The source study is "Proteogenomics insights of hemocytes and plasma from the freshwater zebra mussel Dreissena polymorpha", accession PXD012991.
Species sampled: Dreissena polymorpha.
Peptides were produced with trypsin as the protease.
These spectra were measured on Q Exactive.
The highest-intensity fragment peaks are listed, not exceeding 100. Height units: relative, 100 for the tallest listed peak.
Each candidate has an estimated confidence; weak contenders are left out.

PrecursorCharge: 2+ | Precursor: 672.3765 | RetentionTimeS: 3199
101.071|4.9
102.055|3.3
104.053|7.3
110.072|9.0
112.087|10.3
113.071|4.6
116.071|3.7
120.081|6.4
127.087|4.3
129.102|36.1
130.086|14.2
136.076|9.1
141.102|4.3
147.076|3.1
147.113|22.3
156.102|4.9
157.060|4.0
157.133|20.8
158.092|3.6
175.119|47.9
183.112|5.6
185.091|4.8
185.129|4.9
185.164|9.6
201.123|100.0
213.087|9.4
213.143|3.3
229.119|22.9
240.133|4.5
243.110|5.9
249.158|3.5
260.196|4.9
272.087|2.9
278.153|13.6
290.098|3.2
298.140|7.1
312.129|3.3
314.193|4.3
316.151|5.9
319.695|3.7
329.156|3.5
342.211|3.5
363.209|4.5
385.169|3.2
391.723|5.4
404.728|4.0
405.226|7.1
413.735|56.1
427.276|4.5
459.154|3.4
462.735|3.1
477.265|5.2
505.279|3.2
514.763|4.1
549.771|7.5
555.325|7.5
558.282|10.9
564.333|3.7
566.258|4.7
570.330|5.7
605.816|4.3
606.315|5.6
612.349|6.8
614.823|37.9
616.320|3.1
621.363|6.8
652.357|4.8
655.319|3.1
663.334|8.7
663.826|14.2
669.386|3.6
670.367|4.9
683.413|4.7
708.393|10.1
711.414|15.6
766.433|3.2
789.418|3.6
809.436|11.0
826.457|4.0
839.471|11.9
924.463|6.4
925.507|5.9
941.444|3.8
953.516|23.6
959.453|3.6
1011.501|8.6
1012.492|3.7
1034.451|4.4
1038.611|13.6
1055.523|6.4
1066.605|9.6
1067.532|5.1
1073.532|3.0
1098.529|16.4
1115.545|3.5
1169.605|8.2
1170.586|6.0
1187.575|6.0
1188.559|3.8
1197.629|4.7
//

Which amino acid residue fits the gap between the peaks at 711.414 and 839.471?
The peaks are 128.057 apart, matching glutamine (Q) with residue mass 128.059.

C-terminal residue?
K, lysine.

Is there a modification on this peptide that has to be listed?
Modifications to report: none.

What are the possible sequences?
GRDLIGVQNLMK, 99%

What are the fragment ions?
| m/z | ion |
|---|---|
| 101.07 | Q immonium |
| 104.05 | M immonium |
| 112.09 | R-NH3 immonium |
| 129.10 | y1-H2O |
| 130.09 | y1-NH3 |
| 147.11 | y1 |
| 278.15 | y2 |
| 312.13 | b3-NH3 |
| 329.16 | b3 |
| 477.27 | b9 2+ |
| 505.28 | y4 |
| 555.33 | b5 |
| 612.35 | b6 |
| 711.41 | b7 |
| 839.47 | b8 |
| 953.52 | b9 |
| 1038.61 | a10 |
| 1066.61 | b10 |
| 1197.63 | b11 |

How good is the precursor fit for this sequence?
Expected m/z 672.3768; deviation -0.5 ppm.